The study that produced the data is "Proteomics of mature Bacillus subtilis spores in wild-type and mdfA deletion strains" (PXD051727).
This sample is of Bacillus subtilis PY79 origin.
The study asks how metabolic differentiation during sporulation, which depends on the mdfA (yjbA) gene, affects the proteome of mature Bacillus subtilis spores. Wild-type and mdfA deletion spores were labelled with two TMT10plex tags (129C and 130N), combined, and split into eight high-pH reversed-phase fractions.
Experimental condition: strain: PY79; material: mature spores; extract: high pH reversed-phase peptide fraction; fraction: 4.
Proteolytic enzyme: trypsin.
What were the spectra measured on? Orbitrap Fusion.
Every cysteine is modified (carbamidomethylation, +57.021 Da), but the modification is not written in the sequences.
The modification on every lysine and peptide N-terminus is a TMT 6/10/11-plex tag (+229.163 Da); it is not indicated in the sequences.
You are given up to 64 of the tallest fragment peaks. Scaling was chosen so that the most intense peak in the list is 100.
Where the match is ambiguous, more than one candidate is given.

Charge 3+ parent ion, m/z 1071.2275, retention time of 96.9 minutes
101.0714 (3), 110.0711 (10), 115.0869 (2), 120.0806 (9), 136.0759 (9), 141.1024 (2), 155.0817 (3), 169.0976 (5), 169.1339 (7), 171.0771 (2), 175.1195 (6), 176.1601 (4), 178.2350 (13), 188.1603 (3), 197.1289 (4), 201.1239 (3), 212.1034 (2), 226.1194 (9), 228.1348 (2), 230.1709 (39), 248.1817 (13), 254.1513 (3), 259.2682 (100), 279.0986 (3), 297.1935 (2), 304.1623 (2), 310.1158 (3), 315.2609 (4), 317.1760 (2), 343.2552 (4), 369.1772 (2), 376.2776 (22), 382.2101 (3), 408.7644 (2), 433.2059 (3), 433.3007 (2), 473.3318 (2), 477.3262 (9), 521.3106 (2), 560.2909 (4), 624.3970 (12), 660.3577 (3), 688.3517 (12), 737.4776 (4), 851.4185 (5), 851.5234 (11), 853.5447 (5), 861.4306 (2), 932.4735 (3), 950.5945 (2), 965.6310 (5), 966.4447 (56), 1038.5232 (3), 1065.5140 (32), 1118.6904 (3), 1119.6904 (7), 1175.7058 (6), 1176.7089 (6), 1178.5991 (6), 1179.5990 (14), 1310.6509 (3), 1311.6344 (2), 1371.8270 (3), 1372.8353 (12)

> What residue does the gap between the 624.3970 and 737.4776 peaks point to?
Gap 113.0806: leucine or isoleucine (L/I), residue mass 113.0841.

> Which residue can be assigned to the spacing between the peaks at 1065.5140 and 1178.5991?
A gap of 113.0851 fits leucine or isoleucine (L/I), residue mass 113.0841.

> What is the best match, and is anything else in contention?
SENQYDVIMVDSTEPVGPAVNLFTK (0.99)

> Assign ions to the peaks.
101.07 Q immonium | 120.08 F immonium | 136.08 Y immonium | 226.12 internal-GPA | 230.17 intact tag | 254.15 internal-PVG | 376.28 y(1) | 382.21 internal-PAVN | 477.33 y(2) | 521.31 internal-PVGPAV | 560.29 b(3) | 624.40 y(3) | 660.36 a(4) | 688.35 b(4) | 737.48 y(4) | 851.42 b(5) | 851.52 y(5) | 950.59 y(6) | 966.44 b(6) | 1065.51 b(7) | 1118.69 y(8) | 1175.71 y(9) | 1176.71 y(9) isotope | 1178.60 b(8) | 1371.83 y(11)